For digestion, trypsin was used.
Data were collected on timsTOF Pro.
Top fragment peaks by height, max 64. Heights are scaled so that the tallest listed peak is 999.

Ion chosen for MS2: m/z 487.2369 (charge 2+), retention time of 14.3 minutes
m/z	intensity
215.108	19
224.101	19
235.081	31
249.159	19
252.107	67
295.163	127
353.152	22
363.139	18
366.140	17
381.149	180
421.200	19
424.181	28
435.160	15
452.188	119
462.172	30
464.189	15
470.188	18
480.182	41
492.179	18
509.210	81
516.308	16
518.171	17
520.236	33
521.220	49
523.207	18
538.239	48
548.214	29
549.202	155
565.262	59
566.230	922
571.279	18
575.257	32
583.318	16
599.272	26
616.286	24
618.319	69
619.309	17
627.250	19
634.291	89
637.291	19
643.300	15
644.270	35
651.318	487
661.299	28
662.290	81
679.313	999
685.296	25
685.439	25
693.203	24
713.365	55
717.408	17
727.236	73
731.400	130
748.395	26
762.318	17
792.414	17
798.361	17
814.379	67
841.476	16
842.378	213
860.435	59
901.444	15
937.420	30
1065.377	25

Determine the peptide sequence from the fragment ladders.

The neutral mass of the precursor (m/z 487.2369, 2+) is 972.459 Da.

b-ion ladder, read starting at the N-terminus, from a single proton (1.007):
b2 252.107: +251.100 = maybe H + N; order not shown
b3 381.149: +129.042 = E
b4 452.188: +71.039 = A
b5 509.210: +57.022 = G
b6 566.230: +57.020 = G
b7 679.313: +113.083 = L/I
b8 842.378: +163.065 = Y
Interval from the last b ion to the full peptide (MH+ less H2O): 113.08 = L/I

Putting the steps together: {251.100}EAGGLYL. This is not a full sequence. L stands for leucine or isoleucine, which have the same mass.

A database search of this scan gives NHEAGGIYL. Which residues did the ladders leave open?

Gap 251.100 -> NH (251.102)
Peptide mass: 972.466 Da (calculated).

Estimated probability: 0.99
Peak assignments: y2 at 295.163 | b2 at 252.107 | b3 at 381.149 | b4 at 452.188 | b5 at 509.210 | b6 at 566.230 | b7 at 679.313 | b8 at 842.378 | b2-NH3 at 235.081 | b3-H2O at 363.139 | b4-NH3 at 435.160 | b5-NH3 at 492.179 | b6-H2O at 548.214 | b6-NH3 at 549.202 | b7-H2O at 661.299 | b7-NH3 at 662.290 | a3 at 353.152 | a6 at 538.239 | a7 at 651.318 | a8 at 814.379